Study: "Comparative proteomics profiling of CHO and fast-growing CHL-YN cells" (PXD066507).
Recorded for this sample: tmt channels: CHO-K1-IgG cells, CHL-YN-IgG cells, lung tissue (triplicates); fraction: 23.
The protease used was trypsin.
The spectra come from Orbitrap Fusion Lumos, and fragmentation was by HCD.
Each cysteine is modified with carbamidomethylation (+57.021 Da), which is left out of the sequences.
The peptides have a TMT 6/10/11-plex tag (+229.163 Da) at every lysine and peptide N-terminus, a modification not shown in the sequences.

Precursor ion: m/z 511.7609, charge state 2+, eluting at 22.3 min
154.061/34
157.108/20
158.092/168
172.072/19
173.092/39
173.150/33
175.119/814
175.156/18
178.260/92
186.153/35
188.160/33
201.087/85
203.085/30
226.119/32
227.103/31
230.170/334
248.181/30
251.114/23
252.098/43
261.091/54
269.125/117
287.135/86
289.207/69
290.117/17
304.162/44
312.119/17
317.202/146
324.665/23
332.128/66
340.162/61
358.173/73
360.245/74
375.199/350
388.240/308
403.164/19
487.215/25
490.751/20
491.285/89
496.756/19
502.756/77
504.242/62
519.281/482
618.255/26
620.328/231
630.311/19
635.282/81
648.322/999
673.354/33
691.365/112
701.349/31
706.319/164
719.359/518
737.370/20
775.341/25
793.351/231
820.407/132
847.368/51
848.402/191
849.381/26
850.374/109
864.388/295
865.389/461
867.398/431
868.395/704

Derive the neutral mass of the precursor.
Mass (neutral) 1021.507 Da, computed as (m/z − 1.00728) × 2.

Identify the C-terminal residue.
Residue: arginine (R).

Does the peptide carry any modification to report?
Modifications to report: none.

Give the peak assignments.
y1 +R (175.12), y2 +E (304.16), y3 +A (375.20), y4 +E (504.24), y5 +M (635.28), y6 +A (706.32), b1 +S (317.20), b2 +A (388.24), b3 +M (519.28), b4 +E (648.32), b5 +A (719.36), b6 +E (848.40), y1-H2O (157.11), y1-NH3 (158.09), y2-NH3 (287.14), y3-NH3 (358.17), y4-NH3 (487.22), y5-NH3 (618.26), b4-H2O (630.31), b5-H2O (701.35), a1 (289.21), a2 (360.25), a3 (491.29), a4 (620.33), a5 (691.37), a6 (820.41), parent-H2O++ (502.76), int EA-CO (173.09), int EA (201.09), int AM (203.09), int ME (261.09), int AME (332.13), int AMEA (403.16), cleaved tag (230.17)

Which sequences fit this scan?
SAMEAER
Match probability: 99%

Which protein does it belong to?
Dolichyl-diphosphooligosaccharide--protein glycosyltransferase subunit 1 (Rpn1, G3HID0), residues 567 to 573.

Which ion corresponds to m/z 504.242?
For m/z 504.242, the assignment is y4: the last 4 residues (EAER), charge 1+.